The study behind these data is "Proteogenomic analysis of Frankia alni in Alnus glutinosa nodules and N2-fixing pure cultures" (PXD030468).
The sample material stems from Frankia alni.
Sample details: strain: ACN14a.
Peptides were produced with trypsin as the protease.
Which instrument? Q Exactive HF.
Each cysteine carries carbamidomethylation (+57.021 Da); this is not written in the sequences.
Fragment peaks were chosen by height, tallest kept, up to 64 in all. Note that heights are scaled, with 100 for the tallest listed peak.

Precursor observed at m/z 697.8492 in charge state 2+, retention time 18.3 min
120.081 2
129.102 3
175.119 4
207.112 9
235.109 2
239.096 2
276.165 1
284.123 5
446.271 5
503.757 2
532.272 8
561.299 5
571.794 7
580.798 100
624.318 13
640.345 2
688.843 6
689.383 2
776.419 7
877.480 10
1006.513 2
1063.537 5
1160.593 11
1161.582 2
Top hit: FSPGETSKDAVTR
Conf.: near certain
Modified residues: none
Formula: C59H95N17O22
Matched intensity: 96%
Backbone bonds with an ion: 11 of 12
Protein match: Phosphoglycerate kinase (pgk, Q0RH06)
Organism: Frankia alni
Neutral mass: 1393.684 Da
Assigned peaks: y1 = 175.119, y2 = 276.165, y4 = 446.271, y5 = 561.299, y6 = 689.383, y7 = 776.419, y8 = 877.480, y9 = 1006.513, y9++ = 503.757, y10 = 1063.537, y10++ = 532.272, y11 = 1160.593, y11++ = 580.798, y12++ = 624.318, b2 = 235.109, y11-H2O++ = 571.794, a2 = 207.112, p-H2O++ = 688.843, int PGE = 284.123, imm. F = 120.081